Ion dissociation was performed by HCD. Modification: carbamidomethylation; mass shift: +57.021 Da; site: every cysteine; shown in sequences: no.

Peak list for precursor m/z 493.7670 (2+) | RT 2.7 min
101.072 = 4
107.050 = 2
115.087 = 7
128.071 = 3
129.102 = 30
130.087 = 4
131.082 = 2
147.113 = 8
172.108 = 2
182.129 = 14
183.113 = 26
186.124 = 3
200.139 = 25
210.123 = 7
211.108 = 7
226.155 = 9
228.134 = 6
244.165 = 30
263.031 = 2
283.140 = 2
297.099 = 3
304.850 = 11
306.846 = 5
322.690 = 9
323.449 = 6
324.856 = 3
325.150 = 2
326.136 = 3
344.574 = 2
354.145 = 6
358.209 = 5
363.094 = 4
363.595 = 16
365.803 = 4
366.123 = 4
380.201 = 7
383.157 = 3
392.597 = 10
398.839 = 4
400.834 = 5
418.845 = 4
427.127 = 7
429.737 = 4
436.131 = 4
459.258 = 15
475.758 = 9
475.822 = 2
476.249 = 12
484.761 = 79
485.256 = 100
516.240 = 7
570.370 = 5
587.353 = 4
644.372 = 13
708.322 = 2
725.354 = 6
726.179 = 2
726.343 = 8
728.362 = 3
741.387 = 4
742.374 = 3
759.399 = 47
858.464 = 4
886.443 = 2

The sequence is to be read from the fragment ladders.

For the precursor at m/z 493.7670 in charge state 2+, the neutral mass is 985.519 Da.

y series, read from the C-terminus, starting from water plus a proton (19.018):
y1 147.113: +128.095 = K
y2 244.165: +97.052 = P
y3 358.209: +114.044 = N
y4 459.258: +101.049 = T
y5 587.353: +128.095 = K
y6 644.372: +57.019 = G
y7 759.399: +115.027 = D
y8 858.464: +99.065 = V
Taking the last y ion from MH+ leaves 128.06 = Q

The matching sequence is QVDGKTNPK, which has a calculated mass of 985.519 Da.

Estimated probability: 99%
What each peak is: 485.256 precursor-NH3^2, 484.761 precursor-H2O^2, 759.399 y7, 244.165 y2, 129.102 y1-H2O, 200.139 a2, 459.258 y4, 644.372 y6, 322.690 y6^2, 226.155 y2-H2O, 147.113 y1, 726.343 b7-NH3, 380.201 y7^2, 210.123 b2-H2O, 211.108 b2-NH3, 725.354 b7-H2O, 228.134 b2, 358.209 y3, 741.387 y7-H2O, 858.464 y8, 101.072 a1, 429.737 y8^2, 130.087 y1-NH3, 587.353 y5, 186.124 int GK, 742.374 y7-NH3, 326.136 b3-NH3, 383.157 b4-NH3, 325.150 b3-H2O